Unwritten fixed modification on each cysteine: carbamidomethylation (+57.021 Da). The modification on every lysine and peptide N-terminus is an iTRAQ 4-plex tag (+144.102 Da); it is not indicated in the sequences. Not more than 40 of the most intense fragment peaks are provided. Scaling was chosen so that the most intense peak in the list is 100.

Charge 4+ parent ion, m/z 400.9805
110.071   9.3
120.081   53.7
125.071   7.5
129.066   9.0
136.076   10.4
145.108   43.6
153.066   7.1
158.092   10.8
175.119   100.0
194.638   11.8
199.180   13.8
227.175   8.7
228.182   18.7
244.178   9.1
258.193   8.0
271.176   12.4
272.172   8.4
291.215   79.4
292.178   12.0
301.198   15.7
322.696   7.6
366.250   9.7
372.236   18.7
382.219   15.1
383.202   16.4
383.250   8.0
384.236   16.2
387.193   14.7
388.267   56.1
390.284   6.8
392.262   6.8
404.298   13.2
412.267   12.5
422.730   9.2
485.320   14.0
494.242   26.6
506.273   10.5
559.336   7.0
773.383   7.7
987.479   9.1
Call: GRDWNVDLIPK
Est. probability: 0.90
Other candidates: none found
Modified residues: only the fixed ones; Share of listed intensity explained: 34%; Backbone bonds with an ion: 4 of 10; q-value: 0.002; Measured neutral mass: 1599.893 Da; Residues the ladder does not order: G1-N5, V6-D7
Explained peaks: 291.215 [y(1)], 388.267 [y(2)], 145.108 [whole tag], 494.242 [b(7) 2+], 387.193 [b(5) 2+], 194.638 [y(2) 2+], 987.479 [b(7)], 773.383 [b(5)]

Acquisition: Source organism: Mus musculus. Sample details: material: sperm; itraq mix: Cmtm4 knockout and wild type. Peptides were produced with trypsin as the protease. The instrument in this experiment was Q Exactive.